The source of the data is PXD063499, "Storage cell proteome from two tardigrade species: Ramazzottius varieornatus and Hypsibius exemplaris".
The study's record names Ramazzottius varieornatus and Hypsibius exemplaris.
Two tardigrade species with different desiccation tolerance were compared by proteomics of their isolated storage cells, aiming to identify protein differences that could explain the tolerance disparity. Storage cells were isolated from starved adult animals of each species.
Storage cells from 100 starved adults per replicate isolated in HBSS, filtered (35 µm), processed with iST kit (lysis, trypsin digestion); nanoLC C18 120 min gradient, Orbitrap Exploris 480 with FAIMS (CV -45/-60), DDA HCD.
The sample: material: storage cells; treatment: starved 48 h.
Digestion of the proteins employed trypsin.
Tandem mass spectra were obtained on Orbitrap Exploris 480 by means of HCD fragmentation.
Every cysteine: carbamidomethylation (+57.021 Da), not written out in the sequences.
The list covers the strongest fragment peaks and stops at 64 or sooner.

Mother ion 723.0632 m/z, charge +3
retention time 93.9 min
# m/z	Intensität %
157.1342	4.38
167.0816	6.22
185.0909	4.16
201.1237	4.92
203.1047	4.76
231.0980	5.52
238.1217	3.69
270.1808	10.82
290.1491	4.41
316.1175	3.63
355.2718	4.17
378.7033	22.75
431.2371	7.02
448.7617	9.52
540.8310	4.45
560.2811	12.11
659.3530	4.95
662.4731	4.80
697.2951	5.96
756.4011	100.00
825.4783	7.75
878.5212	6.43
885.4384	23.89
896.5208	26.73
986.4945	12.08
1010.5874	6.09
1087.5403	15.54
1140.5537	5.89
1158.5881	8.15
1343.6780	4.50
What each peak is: TT-H2O internal (185.0909); SI internal (201.1237); TT internal (203.1047); TE internal (231.0980); b3 (270.1808); y6++ (378.7033); y3 (431.2371); y4 (560.2811); y5 (659.3530); y6 (756.4011); b8 (825.4783); b9-H2O (878.5212); y7 (885.4384); b9 (896.5208); y8 (986.4945); y9 (1087.5403); y10-H2O (1140.5537); y10 (1158.5881)
First choice: VGLIQNSIAIATTEPVEQQR (prob. 0.99)
Elemental formula: C93H159N27O32
Bond coverage: 11 of 19
From protein: Beta-ureidopropionase (RvY_13874-1, A0A1D1VWT6)
Position in protein: 78-97
Taxon: Ramazzottius varieornatus
Neutral mass: 2166.168 Da
Order not shown by the fragments: V1-L3, I4-I8, Q18-R20